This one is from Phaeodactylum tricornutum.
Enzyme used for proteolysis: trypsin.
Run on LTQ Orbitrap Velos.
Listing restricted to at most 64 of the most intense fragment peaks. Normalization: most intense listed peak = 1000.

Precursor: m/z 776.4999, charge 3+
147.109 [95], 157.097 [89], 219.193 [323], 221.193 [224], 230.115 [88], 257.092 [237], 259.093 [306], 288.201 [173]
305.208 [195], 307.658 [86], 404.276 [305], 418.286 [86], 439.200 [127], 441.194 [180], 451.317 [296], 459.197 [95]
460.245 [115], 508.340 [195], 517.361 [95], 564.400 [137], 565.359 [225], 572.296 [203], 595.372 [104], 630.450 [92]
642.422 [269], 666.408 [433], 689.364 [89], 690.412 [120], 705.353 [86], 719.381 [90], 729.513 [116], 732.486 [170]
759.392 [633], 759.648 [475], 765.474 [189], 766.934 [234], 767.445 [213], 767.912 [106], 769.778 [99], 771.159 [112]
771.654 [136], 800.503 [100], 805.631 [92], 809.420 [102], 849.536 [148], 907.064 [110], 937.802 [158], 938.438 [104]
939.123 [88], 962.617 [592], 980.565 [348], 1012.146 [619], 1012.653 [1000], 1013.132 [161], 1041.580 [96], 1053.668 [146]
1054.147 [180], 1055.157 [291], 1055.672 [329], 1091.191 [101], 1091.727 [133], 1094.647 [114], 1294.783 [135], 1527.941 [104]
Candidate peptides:
  [iTRAQ8plex]-VLLVVTDK[iTRAQ8plex]TSVLK[iTRAQ8plex], highly likely
Modifications: an iTRAQ 8-plex tag on the N-terminus, an iTRAQ 8-plex tag on K8 and an iTRAQ 8-plex tag on K13
Formula: C86[13C]21H191N24[15N]3O28
Intensity explained: 17%
Species: Phaeodactylum tricornutum
Fragment annotation:
451.317,y1
564.400,y2
642.422,y6^2
849.536,y10^2
962.617,y12^2
404.276,b1
517.361,b2
630.450,b3
729.513,b4
732.486,y4-18